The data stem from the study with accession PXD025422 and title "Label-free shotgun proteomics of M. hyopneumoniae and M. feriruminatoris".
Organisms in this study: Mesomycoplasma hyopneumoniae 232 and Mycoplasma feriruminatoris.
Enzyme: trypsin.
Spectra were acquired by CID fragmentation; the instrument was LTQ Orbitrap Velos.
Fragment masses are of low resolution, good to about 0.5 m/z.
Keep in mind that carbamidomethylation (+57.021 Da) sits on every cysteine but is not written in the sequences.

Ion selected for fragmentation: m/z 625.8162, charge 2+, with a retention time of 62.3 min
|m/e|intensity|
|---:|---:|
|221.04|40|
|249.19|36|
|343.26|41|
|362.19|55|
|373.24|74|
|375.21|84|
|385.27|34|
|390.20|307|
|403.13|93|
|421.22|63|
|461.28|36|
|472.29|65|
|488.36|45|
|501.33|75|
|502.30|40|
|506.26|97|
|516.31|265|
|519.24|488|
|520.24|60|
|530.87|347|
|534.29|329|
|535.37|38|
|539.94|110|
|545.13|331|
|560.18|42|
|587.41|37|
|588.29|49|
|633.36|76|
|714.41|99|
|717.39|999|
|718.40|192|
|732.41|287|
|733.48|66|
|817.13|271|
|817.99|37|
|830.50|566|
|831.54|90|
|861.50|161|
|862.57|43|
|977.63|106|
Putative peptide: GDTFLVVENEK
Probability: 0.99
Modified residues: none
Elemental formula: C55H87N13O20
Monoisotopic mass: 1249.6190 Da
Precursor mass error: -0.9 ppm
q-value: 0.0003
Assignments: 717.39 is y6 | 830.50 is y7 | 519.24 is y4 | 530.87 is y9-18^2 | 534.29 is b5 | 390.20 is y3 | 732.41 is b7 | 516.31 is b5-18 | 718.40 is y6 13C | 861.50 is b8 | 539.94 is y9^2 | 977.63 is y8 | 714.41 is b7-18 | 506.26 is a5 | 403.13 is b4-18 | 831.54 is y7 13C | 633.36 is b6 | 501.33 is y4-18 | 373.24 is y3-17 | 733.48 is b7 13C | 421.22 is b4 | 520.24 is y4 13C | 588.29 is y10-18^2 | 862.57 is b8 13C | 535.37 is b5 13C